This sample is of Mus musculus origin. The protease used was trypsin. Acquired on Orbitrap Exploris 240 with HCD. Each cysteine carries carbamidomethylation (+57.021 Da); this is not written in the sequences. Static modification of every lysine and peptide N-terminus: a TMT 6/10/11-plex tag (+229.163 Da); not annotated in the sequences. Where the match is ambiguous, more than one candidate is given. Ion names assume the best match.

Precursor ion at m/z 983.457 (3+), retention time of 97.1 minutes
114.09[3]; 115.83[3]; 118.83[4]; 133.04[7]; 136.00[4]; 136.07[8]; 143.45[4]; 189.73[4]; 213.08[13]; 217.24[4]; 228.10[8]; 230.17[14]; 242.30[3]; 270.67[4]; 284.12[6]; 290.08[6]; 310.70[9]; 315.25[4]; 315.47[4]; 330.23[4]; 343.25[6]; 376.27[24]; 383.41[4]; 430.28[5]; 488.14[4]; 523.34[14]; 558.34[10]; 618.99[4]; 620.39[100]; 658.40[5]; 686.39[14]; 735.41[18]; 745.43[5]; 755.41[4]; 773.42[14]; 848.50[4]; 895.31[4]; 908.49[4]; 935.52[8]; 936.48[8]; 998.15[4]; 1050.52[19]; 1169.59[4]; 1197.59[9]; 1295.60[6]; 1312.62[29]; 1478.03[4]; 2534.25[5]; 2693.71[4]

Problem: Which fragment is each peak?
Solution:
* 133.04 = imm C(cam)
* 136.07 = imm Y
* 213.08 = int(DP)
* 230.17 = whole tag
* 284.12 = int(PDA)
* 290.08 = int(CE)
* 310.70 = y3++
* 315.25 = a1+
* 343.25 = b1+
* 376.27 = y1+
* 430.28 = b2+
* 523.34 = y2+
* 558.34 = b3+
* 620.39 = y3+
* 658.40 = a4+
* 686.39 = b4+
* 735.41 = y4+
* 745.43 = a5+
* 755.41 = b5-H2O+
* 773.42 = b5+
* 848.50 = y5+
* 908.49 = a6+
* 935.52 = y6+
* 936.48 = b6+
* 1050.52 = b7+
* 1169.59 = a8+
* 1197.59 = b8+
* 1295.60 = b9-NH3+
* 1312.62 = b9+

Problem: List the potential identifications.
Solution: LSQQSYNFDPDACEESLDPFK (prob. 0.99)

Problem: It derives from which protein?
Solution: Transforming acidic coiled-coil-containing protein 2 (Tacc2, Q9JJG0), residues 555 to 575.